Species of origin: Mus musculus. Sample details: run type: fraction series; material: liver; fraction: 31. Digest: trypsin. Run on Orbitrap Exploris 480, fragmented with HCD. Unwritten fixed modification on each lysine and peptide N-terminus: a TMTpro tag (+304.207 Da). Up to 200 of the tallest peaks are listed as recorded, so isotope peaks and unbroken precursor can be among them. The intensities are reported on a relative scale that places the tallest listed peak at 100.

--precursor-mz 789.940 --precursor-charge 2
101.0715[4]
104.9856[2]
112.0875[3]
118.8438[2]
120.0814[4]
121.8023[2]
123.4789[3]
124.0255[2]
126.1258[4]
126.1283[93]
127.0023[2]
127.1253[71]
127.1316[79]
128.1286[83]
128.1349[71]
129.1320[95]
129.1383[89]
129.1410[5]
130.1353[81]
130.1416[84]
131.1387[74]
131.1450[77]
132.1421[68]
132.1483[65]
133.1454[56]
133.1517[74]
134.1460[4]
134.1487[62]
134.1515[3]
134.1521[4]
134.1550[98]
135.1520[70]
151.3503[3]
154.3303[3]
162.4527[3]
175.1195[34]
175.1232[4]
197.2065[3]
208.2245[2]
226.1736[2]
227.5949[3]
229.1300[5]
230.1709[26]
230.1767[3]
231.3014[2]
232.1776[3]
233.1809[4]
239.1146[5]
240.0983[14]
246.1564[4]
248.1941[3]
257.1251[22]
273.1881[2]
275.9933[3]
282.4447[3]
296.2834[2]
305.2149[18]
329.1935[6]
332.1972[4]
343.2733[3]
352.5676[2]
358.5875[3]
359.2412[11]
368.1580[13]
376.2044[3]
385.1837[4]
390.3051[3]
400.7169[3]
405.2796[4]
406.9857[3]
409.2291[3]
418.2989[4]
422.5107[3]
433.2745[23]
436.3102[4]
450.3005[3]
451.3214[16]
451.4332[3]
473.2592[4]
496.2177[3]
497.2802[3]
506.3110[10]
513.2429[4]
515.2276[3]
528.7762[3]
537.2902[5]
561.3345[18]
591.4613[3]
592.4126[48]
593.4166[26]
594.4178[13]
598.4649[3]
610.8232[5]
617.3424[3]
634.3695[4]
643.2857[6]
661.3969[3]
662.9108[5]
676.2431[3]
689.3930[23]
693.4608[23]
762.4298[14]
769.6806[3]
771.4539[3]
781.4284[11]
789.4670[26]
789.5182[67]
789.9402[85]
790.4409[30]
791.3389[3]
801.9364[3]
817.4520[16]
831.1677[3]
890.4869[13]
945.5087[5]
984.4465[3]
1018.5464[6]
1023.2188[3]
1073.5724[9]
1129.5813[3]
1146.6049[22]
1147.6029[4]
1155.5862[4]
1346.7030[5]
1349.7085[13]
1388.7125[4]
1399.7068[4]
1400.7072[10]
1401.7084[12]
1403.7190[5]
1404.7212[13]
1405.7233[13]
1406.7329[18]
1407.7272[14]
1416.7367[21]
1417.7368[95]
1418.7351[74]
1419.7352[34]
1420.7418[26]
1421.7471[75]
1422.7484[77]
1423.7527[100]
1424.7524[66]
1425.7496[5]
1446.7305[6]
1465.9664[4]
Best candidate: QQQQQQFLAR
Certainty: firm
Mods: only the fixed ones
Chemical formula: C62[13C]7H112N20[15N]2O20
Monoisotopic mass: 1577.8599 Da
Share of listed intensity explained: 61%
From protein: Golgi integral membrane protein 4 (Golim4, Q8BXA1)
Residues: 409-418
Neutral mass: 1577.865 Da
Residues the ladder does not order: none
Fragment ions:
Imm-Q	101.0715
Imm-R-NH3	112.0875
Imm-F	120.0814
tag reporter	126.1258
tag reporter	126.1283
tag reporter	127.1253
tag reporter	127.1316
tag reporter	128.1286
tag reporter	128.1349
tag reporter	129.1320
tag reporter	129.1383
tag reporter	129.1410
tag reporter	130.1353
tag reporter	130.1416
tag reporter	131.1387
tag reporter	131.1450
tag reporter	132.1421
tag reporter	132.1483
tag reporter	133.1454
tag reporter	133.1517
tag reporter	134.1460
tag reporter	134.1487
tag reporter	134.1515
tag reporter	134.1521
tag reporter	134.1550
tag reporter	135.1520
y1	175.1195
y2-NH3	229.1300
y2	246.1564
intact tag	305.2149
int FLA	332.1972
y3	359.2412
int QQQ	385.1837
a1	405.2796
b1	433.2745
y4	506.3110
int QQQQ	513.2429
b2	561.3345
y5-NH3	617.3424
y5	634.3695
a3	661.3969
b3	689.3930
y6	762.4298
precursor-NH3(2+)	781.4284
precursor(2+)	789.9402
precursor(2+) M+1	790.4409
b4	817.4520
y7	890.4869
b5	945.5087
y8	1018.5464
b6	1073.5724
y9-NH3	1129.5813
y9	1146.6049
y9 M+1	1147.6029